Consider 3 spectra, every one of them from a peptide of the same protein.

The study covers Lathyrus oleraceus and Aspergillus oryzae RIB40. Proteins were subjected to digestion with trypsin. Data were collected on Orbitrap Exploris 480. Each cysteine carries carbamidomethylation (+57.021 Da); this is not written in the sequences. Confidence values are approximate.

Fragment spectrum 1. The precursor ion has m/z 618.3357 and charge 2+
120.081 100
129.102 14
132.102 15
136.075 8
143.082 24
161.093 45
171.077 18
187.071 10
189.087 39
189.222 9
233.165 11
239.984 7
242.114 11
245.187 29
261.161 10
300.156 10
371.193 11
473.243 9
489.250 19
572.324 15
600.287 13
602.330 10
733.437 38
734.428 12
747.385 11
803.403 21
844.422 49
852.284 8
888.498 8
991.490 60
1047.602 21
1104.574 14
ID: STADKPPFFLL (very strong)
Explained peaks: 120.081 imm(F), 132.102 y1, 161.093 a2, 171.077 b2-H2O, 187.071 int. AD, 189.087 b2, 233.165 int. FL-CO, 242.114 b3-H2O, 245.187 y2, 261.161 int. FL, 489.250 int. PPFF, 733.437 y6, 844.422 b8, 991.490 b9, 1104.574 b10

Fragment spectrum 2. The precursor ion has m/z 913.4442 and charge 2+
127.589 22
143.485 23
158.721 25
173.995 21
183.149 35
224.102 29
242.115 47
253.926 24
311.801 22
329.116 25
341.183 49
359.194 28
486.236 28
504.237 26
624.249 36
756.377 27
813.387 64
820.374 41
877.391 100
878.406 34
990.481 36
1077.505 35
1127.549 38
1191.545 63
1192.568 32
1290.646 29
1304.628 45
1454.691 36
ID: ASTVYLNSIGPVSAHM(ox)Y (very strong)
Explained peaks: 242.115 b3-H2O, 329.116 y2, 341.183 b4-H2O, 359.194 b4, 504.237 b5-H2O, 624.249 y5, 813.387 y8-CH4SO, 820.374 y7, 877.391 y8, 990.481 y9, 1077.505 y10, 1127.549 y11-CH4SO, 1191.545 y11, 1304.628 y12

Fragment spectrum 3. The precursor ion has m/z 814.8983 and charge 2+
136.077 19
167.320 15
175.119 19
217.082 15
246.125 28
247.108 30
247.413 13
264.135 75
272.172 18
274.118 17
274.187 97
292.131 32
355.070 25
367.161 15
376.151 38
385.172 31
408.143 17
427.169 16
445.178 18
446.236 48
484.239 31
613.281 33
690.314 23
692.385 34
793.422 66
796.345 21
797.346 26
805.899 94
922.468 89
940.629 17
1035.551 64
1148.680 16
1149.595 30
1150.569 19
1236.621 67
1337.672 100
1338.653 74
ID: QYTSNLETFVGDVR (very strong)
Explained peaks: 136.077 imm(Y), 175.119 y1, 264.135 a2, 274.118 b2-H2O, 274.187 y2, 292.131 b2, 376.151 b3-NH3, 446.236 y4, 690.314 b6-NH3, 793.422 y7, 805.899 precursor-H2O²⁺, 922.468 y8, 1035.551 y9, 1149.595 y10, 1236.621 y11, 1337.672 y12

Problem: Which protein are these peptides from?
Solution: DNA, SC102 (AO090102000092, Q2UB64, Aspergillus oryzae).

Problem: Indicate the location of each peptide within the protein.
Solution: STADKPPFFLL (22-32), QYTSNLETFVGDVR (119-132), ASTVYLNSIGPVSAHMY (186-202).

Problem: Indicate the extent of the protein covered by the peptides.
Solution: The peptides cover 42 of the 260 residues, i.e. 16%.